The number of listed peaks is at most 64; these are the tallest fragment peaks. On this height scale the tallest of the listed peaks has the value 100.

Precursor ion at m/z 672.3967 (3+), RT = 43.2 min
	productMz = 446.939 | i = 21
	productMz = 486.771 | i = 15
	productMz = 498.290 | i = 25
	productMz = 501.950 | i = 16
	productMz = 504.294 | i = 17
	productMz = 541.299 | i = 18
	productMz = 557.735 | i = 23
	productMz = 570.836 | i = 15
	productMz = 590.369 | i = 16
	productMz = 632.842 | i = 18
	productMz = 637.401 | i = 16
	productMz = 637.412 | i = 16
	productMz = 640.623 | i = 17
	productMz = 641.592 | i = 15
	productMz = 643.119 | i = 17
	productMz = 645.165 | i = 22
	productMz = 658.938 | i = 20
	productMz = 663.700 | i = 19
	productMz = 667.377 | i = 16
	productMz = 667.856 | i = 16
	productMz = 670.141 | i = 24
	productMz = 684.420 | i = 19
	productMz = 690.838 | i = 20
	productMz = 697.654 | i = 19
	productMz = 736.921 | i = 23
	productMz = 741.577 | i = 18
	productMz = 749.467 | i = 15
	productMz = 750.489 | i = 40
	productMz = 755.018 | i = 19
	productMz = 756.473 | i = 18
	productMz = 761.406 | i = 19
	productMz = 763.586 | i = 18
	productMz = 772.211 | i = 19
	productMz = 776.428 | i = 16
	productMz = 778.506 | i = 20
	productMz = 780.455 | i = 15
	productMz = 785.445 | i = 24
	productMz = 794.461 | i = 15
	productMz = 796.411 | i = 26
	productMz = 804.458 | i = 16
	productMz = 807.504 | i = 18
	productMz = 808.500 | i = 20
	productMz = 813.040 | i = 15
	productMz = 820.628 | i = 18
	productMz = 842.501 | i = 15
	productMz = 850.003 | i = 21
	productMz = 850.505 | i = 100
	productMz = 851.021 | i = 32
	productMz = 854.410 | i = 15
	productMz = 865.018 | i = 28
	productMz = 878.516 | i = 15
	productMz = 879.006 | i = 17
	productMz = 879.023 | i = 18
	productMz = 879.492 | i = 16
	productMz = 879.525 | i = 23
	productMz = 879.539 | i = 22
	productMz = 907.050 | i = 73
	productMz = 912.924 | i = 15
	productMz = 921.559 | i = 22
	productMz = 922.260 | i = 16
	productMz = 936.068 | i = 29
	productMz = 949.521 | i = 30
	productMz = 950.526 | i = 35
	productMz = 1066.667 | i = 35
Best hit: AMLSTGFKIPQKGILIGIQ - good
Intensity explained: 29%
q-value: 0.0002
From protein: Carbamoyl-phosphate synthase [ammonia], mitochondrial (Cps1, Q8C196)
Location: 1349-1367
Observed mass: 2014.168 Da
Stretches of unproven order: A1-M2, S4-T5, G6-I9, P10-I14, I18-Q19
Ions assigned:
	productMz = 446.939 | i = 21 | ann = unassigned
	productMz = 486.771 | i = 15 | ann = unassigned
	productMz = 498.290 | i = 25 | ann = unassigned
	productMz = 501.950 | i = 16 | ann = unassigned
	productMz = 504.294 | i = 17 | ann = unassigned
	productMz = 541.299 | i = 18 | ann = unassigned
	productMz = 557.735 | i = 23 | ann = unassigned
	productMz = 570.836 | i = 15 | ann = unassigned
	productMz = 590.369 | i = 16 | ann = unassigned
	productMz = 632.842 | i = 18 | ann = unassigned
	productMz = 637.401 | i = 16 | ann = int. PQKGIL
	productMz = 637.412 | i = 16 | ann = unassigned
	productMz = 640.623 | i = 17 | ann = unassigned
	productMz = 641.592 | i = 15 | ann = unassigned
	productMz = 643.119 | i = 17 | ann = unassigned
	productMz = 645.165 | i = 22 | ann = unassigned
	productMz = 658.938 | i = 20 | ann = unassigned
	productMz = 663.700 | i = 19 | ann = unassigned
	productMz = 667.377 | i = 16 | ann = unassigned
	productMz = 667.856 | i = 16 | ann = unassigned
	productMz = 670.141 | i = 24 | ann = unassigned
	productMz = 684.420 | i = 19 | ann = unassigned
	productMz = 690.838 | i = 20 | ann = unassigned
	productMz = 697.654 | i = 19 | ann = unassigned
	productMz = 736.921 | i = 23 | ann = b14^2
	productMz = 741.577 | i = 18 | ann = unassigned
	productMz = 749.467 | i = 15 | ann = unassigned
	productMz = 750.489 | i = 40 | ann = unassigned
	productMz = 755.018 | i = 19 | ann = unassigned
	productMz = 756.473 | i = 18 | ann = y14^2
	productMz = 761.406 | i = 19 | ann = unassigned
	productMz = 763.586 | i = 18 | ann = unassigned
	productMz = 772.211 | i = 19 | ann = unassigned
	productMz = 776.428 | i = 16 | ann = unassigned
	productMz = 778.506 | i = 20 | ann = unassigned
	productMz = 780.455 | i = 15 | ann = unassigned
	productMz = 785.445 | i = 24 | ann = unassigned
	productMz = 794.461 | i = 15 | ann = unassigned
	productMz = 796.411 | i = 26 | ann = unassigned
	productMz = 804.458 | i = 16 | ann = unassigned
	productMz = 807.504 | i = 18 | ann = unassigned
	productMz = 808.500 | i = 20 | ann = unassigned
	productMz = 813.040 | i = 15 | ann = unassigned
	productMz = 820.628 | i = 18 | ann = unassigned
	productMz = 842.501 | i = 15 | ann = unassigned
	productMz = 850.003 | i = 21 | ann = b16^2
	productMz = 850.505 | i = 100 | ann = y16^2
	productMz = 851.021 | i = 32 | ann = unassigned
	productMz = 854.410 | i = 15 | ann = unassigned
	productMz = 865.018 | i = 28 | ann = unassigned
	productMz = 878.516 | i = 15 | ann = b17^2
	productMz = 879.006 | i = 17 | ann = unassigned
	productMz = 879.023 | i = 18 | ann = b17^2 M+1
	productMz = 879.492 | i = 16 | ann = unassigned
	productMz = 879.525 | i = 23 | ann = b17^2 M+2
	productMz = 879.539 | i = 22 | ann = unassigned
	productMz = 907.050 | i = 73 | ann = y17^2
	productMz = 912.924 | i = 15 | ann = unassigned
	productMz = 921.559 | i = 22 | ann = unassigned
	productMz = 922.260 | i = 16 | ann = unassigned
	productMz = 936.068 | i = 29 | ann = unassigned
	productMz = 949.521 | i = 30 | ann = b9
	productMz = 950.526 | i = 35 | ann = b9 M+1
	productMz = 1066.667 | i = 35 | ann = y10

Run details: The analysed material came from Mus musculus. Keep in mind that nobody digested this sample with a protease before measuring it. Spectra from timsTOF HT.